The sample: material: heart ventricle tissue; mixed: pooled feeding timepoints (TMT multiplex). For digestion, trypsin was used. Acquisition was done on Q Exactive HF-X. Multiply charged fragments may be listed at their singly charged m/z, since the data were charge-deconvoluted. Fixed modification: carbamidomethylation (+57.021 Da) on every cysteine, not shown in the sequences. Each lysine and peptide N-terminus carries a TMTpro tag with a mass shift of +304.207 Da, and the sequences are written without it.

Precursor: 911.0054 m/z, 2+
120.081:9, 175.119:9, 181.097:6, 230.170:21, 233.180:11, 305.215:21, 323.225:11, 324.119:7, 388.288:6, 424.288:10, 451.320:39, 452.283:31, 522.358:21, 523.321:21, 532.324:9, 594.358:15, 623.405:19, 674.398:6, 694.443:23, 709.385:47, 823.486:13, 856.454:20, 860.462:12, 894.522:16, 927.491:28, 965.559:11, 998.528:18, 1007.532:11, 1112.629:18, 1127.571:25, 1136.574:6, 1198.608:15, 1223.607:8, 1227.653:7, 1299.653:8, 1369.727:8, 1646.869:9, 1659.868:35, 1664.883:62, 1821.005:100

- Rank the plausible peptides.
  FAADFAAEATAK (prob. 99%)

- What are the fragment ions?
  1821.005 is prec+; 709.385 is b4+; 451.320 is y1+; 452.283 is b1+; 927.491 is b6+; 1127.571 is b8+; 694.443 is y4+; 522.358 is y2+; 523.321 is b2+; 305.215 is whole tag; 856.454 is b5+; 623.405 is y3+; 998.528 is b7+; 1112.629 is y8+; 894.522 is y6+; 594.358 is b3+; 1198.608 is b9+; 823.486 is y5+; 965.559 is y7+; 424.288 is a1+; 120.081 is Imm-F; 1369.727 is y11+; 1299.653 is b10+; 1227.653 is y9+

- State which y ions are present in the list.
  y1, y2, y3, y4, y5, y6, y7, y8, y9 and y11.

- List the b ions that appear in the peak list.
  b1, b2, b3, b4, b5, b6, b7, b8, b9 and b10.

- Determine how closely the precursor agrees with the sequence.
  By calculation the m/z is 911.0055, which means an error of -0.2 ppm.

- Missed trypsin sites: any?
  The peptide contains none.